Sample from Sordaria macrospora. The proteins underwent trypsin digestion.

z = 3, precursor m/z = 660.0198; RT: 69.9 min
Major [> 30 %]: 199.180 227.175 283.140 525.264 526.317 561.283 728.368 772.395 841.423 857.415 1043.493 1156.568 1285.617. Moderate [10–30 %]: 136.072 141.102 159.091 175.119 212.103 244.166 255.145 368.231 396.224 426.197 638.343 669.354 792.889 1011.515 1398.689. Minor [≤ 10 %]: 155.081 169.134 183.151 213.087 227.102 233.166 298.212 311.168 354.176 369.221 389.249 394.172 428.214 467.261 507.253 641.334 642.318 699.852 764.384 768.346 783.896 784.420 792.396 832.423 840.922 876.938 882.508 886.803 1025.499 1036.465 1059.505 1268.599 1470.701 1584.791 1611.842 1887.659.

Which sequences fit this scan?
LLAPGGAIEIWESDHTLR 0.99

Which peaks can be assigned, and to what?
155.08 -> int. PG | 159.09 -> immonium W | 175.12 -> y1 | 199.18 -> a2 | 212.10 -> int. PGG | 227.18 -> b2 | 255.15 -> y4-NH3++ | 283.14 -> int. APGG | 298.21 -> b3 | 389.25 -> y3 | 396.22 -> int. PGGAI | 525.26 -> int. PGGAIE | 526.32 -> y4 | 641.33 -> y5 | 699.85 -> y11++ | 728.37 -> y6 | 783.90 -> y14-NH3++ | 792.40 -> y14++ | 832.42 -> y15-NH3++ | 840.92 -> y15++ | 857.42 -> y7 | 1025.50 -> y8-H2O | 1043.49 -> y8 | 1156.57 -> y9 | 1268.60 -> y10-NH3 | 1285.62 -> y10 | 1398.69 -> y11

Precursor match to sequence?
The m/z should be 660.0179 in theory, so the error is +2.8 ppm.

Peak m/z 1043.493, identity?
That peak, m/z 1043.493, is y8: the last 8 residues (WESDHTLR), charge 1+.

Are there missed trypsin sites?
None.